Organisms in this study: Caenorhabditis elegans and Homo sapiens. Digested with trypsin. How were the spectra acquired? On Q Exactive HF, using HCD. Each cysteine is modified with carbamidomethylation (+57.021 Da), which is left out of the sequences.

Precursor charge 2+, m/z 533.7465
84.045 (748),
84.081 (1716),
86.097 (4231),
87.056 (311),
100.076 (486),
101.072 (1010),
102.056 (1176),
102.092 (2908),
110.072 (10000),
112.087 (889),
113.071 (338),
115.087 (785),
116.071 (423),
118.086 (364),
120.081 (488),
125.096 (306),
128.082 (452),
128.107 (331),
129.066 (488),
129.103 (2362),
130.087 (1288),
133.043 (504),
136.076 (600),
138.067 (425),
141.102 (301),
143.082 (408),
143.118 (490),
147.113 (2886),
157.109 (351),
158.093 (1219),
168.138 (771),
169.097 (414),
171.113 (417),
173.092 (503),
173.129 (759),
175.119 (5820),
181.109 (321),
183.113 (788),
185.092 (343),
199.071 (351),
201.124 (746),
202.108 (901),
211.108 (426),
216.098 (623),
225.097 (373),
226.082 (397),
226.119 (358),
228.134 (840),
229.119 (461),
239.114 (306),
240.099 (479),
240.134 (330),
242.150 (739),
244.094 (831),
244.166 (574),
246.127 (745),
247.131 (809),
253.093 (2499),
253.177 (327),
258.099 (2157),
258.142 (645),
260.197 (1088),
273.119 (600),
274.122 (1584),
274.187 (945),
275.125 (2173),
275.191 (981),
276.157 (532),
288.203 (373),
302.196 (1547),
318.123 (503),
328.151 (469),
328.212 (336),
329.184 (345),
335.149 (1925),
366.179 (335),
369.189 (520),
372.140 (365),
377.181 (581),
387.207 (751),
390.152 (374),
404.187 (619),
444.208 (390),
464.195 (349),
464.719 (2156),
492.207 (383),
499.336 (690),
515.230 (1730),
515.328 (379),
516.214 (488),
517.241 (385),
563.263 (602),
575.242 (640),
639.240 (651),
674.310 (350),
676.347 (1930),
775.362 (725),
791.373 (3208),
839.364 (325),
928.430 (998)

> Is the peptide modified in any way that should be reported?
Yes, list oxidation on M5.

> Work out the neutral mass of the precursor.
Result 1065.478 Da; calc: (m/z − 1.00728) × 2.

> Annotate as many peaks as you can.
86.10 (L/I immonium), 87.06 (N immonium), 112.09 (R-NH3 immonium), 157.11 (y1-H2O), 158.09 (y1-NH3), 175.12 (y1), 211.11 (b2-NH3), 228.13 (b2), 273.12 (y2-NH3), 329.18 (b3), 377.18 (y3), 492.21 (y4), 575.24 (y5-CH4SO), 639.24 (y5), 674.31 (y6-CH4SO), 775.36 (y7-CH4SO), 839.36 (y7)

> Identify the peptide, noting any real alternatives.
LNTVM[Oxidation]DSDR
Confidence: near certain, 99%
Close rivals: none in contention

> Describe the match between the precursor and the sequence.
+2.2 ppm, based on a calculated m/z of 533.7453.